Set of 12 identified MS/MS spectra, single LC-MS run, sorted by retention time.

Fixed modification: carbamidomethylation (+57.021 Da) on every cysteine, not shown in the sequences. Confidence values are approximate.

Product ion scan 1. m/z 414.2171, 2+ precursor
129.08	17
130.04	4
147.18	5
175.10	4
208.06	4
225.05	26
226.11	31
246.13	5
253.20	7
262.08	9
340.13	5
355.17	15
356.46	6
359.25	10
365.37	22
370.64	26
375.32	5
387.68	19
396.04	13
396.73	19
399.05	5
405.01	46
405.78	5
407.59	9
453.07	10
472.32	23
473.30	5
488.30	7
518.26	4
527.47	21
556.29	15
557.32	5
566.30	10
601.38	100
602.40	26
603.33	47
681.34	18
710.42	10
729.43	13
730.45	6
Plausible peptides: {"SHDIIDK": "99%"}
Fragment assignments: 603.33 y5; 405.01 p-H2O++; 370.64 y6++; 225.05 b2; 681.34 b6; 129.08 y1-H2O; 453.07 b4; 566.30 b5; 262.08 y2; 488.30 y4; 340.13 b3; 375.32 y3; 147.18 y1; 208.06 b2-NH3

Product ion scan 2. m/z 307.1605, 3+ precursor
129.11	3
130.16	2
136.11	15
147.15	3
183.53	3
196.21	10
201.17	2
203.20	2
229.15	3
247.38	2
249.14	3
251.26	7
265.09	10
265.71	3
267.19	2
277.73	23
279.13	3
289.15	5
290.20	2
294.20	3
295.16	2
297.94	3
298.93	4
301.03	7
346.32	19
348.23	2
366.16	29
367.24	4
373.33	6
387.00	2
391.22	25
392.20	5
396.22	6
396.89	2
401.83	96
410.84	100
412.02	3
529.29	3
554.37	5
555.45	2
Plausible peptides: {"VEHYPFK": "99%"}
Fragment assignments: 410.84 y6++; 401.83 y6-H2O++; 366.16 b3; 391.22 y3; 277.73 y4++; 346.32 y5++; 136.11 Y immonium; 265.09 b4++; 196.21 y3++; 392.20 y3 isotope; 554.37 y4; 367.24 b3 isotope; 529.29 b4; 129.11 y1-H2O; 147.15 y1; 294.20 y2; 229.15 b2; 201.17 a2; 555.45 y4 isotope

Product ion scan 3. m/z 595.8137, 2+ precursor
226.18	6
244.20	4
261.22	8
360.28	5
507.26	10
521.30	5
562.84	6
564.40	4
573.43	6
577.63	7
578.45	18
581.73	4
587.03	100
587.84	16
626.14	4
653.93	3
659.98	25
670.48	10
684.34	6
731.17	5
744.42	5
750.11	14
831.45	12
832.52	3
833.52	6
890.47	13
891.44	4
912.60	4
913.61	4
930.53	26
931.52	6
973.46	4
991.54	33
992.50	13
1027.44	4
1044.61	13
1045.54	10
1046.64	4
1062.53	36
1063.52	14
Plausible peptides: {"KATGYYFVNK": "99%"}
Fragment assignments: 587.03 p-H2O++; 1062.53 y9; 991.54 y8; 930.53 b8; 1063.52 y9 isotope; 890.47 y7; 992.50 y8 isotope; 1044.61 b9; 831.45 b7; 507.26 y4; 670.48 y5; 261.22 y2; 833.52 y6; 684.34 b6; 931.52 b8 isotope; 521.30 b5; 360.28 y3; 1027.44 b9-NH3; 891.44 y7 isotope; 244.20 y2-NH3; 973.46 y8-H2O; 912.60 b8-H2O; 832.52 b7 isotope

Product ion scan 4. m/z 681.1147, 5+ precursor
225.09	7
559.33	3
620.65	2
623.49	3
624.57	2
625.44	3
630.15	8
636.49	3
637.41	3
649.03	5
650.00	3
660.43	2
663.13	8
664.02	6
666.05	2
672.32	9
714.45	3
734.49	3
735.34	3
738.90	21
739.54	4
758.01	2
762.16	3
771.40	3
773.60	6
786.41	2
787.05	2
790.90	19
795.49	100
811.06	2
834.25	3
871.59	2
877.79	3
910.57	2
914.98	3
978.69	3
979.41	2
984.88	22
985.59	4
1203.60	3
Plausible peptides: {"SHPEPIEDNDKHDTIKNAENNTEHSTVSDK": "90%"}
Fragment assignments: 795.49 y21+++; 984.88 y26+++; 636.49 y6; 758.01 b13++

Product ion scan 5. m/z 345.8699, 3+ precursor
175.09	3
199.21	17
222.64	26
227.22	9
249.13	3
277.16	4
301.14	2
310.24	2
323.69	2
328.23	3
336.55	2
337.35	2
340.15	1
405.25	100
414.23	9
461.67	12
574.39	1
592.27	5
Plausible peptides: {"LIYSDIRR": "99%"}
Fragment assignments: 405.25 y6++; 222.64 y3++; 199.21 a2; 461.67 y7++; 227.22 b2; 592.27 b5; 175.09 y1

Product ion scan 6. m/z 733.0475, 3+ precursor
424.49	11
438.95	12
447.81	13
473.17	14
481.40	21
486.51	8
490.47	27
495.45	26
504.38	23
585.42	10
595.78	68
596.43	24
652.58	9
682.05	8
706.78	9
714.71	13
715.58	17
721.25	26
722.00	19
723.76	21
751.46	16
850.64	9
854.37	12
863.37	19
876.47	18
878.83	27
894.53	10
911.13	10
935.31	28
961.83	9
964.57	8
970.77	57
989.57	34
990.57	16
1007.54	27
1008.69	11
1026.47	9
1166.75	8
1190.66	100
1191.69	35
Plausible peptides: {"EKALSNNHIPENVYDNLVK": "99%"}
Fragment assignments: 1190.66 y10; 595.78 y10++; 970.77 y17++; 1191.69 y10 isotope; 989.57 b9-H2O; 935.31 y16++; 878.83 y15++; 1007.54 b9; 721.25 y12++; 495.45 b9-H2O++; 504.38 b9++; 723.76 b13++; 863.37 b15++; 876.47 b8-H2O; 990.57 b9-H2O isotope; 751.46 y6; 473.17 y4; 447.81 b8++; 1008.69 b9 isotope; 894.53 b8; 911.13 b16-H2O++; 850.64 y7; 652.58 y11++; 964.57 y8

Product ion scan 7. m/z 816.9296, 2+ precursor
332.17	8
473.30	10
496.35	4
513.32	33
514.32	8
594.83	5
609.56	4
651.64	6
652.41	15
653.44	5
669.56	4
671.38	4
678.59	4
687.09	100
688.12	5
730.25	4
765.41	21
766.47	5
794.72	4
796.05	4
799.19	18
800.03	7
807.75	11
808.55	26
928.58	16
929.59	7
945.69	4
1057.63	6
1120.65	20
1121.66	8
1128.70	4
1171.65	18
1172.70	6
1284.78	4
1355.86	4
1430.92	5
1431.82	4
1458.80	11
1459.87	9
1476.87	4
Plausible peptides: {"MEALNEYIRPQLR": "99%"}
Fragment assignments: 687.09 y11++; 513.32 y4; 1120.65 b9; 1171.65 y9-NH3; 928.58 y7-NH3; 652.41 y5-NH3; 807.75 p-H2O++; 1458.80 b12; 473.30 y7++; 1459.87 b12 isotope; 332.17 b3; 1121.66 b9 isotope; 514.32 y4 isotope; 929.59 y7-NH3 isotope; 1172.70 y9-NH3 isotope; 1057.63 y8-NH3; 653.44 y5-NH3 isotope; 594.83 y9++; 1284.78 y10-NH3; 671.38 b6-NH3; 945.69 y7; 496.35 y4-NH3; 669.56 y5; 1355.86 y11-NH3

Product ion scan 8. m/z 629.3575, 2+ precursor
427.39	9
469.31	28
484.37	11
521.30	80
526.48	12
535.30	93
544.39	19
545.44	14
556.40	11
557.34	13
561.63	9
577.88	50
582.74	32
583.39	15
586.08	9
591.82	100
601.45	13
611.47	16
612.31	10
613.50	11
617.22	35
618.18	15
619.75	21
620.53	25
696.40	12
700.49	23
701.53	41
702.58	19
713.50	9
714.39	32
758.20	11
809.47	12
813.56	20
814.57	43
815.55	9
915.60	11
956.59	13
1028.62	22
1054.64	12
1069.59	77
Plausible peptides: {"TQIEELKNILG": "99%"}
Fragment assignments: 591.82 b10++; 535.30 b9++; 1069.59 b9; 714.39 b6; 620.53 p-H2O++; 1028.62 y9; 544.39 y5; 956.59 b8; 601.45 b5; 696.40 b6-H2O; 915.60 y8

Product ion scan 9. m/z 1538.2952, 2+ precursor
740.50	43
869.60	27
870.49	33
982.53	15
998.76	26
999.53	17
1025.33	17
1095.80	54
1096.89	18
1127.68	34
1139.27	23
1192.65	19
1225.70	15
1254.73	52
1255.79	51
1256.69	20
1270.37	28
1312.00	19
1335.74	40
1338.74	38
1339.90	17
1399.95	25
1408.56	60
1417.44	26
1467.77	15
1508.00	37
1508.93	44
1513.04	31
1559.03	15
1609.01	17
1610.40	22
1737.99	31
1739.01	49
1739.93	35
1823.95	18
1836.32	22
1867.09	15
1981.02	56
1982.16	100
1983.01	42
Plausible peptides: {"VRELLEEEQQGPVTEQDIISYVLYPK": "90%"}
Fragment assignments: 1981.02 b17; 1095.80 y9; 1254.73 b10; 1255.79 b10 isotope; 740.50 b6; 1338.74 y11; 1508.00 b13; 1737.99 b15; 869.60 y7 or b7; 998.76 b8; 1096.89 y9 isotope; 1609.01 b14; 1339.90 y11 isotope; 1467.77 y12; 982.53 y8

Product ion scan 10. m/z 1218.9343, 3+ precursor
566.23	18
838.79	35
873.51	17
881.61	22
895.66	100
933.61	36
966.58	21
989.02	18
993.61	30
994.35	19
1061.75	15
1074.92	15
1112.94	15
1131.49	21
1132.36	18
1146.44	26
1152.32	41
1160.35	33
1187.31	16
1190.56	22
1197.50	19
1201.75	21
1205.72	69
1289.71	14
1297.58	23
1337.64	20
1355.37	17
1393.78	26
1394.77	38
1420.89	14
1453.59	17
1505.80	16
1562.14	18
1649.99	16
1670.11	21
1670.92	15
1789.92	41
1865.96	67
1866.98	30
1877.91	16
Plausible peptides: {"FVQAFHSSSFTHENGIPVYLGMPMGIVFEVEGK": "90%"}
Fragment assignments: 895.66 b16++; 1205.72 y11; 1865.96 y17; 1789.92 b16; 933.61 y17++; 838.79 b15++; 1160.35 b21++; 1866.98 y17 isotope; 993.61 b18++; 1393.78 y13; 1505.80 b13

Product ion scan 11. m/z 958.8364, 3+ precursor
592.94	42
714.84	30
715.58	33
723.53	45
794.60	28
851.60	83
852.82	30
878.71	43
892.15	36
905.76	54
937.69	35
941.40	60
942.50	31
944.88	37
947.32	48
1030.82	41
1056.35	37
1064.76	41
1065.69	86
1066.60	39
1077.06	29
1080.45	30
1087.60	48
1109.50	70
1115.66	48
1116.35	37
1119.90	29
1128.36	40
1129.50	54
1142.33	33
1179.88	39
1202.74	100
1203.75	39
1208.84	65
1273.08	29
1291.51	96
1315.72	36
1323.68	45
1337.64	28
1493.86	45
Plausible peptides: {"LEDIFKNEEINTIIHTIGAGVGTDFK": "90%"}
Fragment assignments: 1202.74 y12; 1291.51 b24++; 1065.69 y11; 851.60 y9; 1129.50 y21++; 905.76 b15++; 723.53 y7; 1066.60 y11 isotope; 1203.75 y12 isotope; 1315.72 y13; 714.84 y14++; 1077.06 b19++; 794.60 y8

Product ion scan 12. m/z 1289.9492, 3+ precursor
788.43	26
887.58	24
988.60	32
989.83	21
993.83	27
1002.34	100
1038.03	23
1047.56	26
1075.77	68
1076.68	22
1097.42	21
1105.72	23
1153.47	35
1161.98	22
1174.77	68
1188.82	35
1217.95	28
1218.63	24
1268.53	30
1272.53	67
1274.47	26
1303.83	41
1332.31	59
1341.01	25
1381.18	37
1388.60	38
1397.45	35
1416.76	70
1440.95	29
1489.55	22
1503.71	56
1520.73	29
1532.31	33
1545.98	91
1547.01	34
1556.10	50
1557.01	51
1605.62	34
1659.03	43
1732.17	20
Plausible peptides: {"QNHMFFDVEKEDPNYTDVIELDLSTVEASLSGPK": "90%"}
Fragment assignments: 1545.98 y15; 1416.76 y14; 1075.77 y11; 1174.77 y22++; 1659.03 y16; 1303.83 y13; 1397.45 b23++; 1188.82 y12; 1547.01 y15 isotope; 1605.62 b27++; 1532.31 y28++; 988.60 y10; 1520.73 b12; 1440.95 b24++; 1217.95 b20-H2O++; 1274.47 b21-H2O++; 788.43 y8 or b6-NH3; 1341.01 b22++; 887.58 y9; 1105.72 b18++; 1076.68 y11 isotope; 1161.98 b19++; 1732.17 b30-H2O++ or b14

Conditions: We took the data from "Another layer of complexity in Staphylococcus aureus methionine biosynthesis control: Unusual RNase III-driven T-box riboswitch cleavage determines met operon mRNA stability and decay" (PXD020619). Sample source (organism): Staphylococcus aureus subsp. aureus str. Newman. Recorded for this sample: strain: Newman; material: cells; medium: chemically defined medium without methionine; treatment: methionine addition after methionine deprivation; dose: 10 mM methionine; time: 240 min after methionine addition; method: Orbitrap Elite, label-free. Cleavage enzyme: trypsin. Spectra were acquired by CID fragmentation. Fragments were measured at unit resolution, so match them within 0.5 m/z.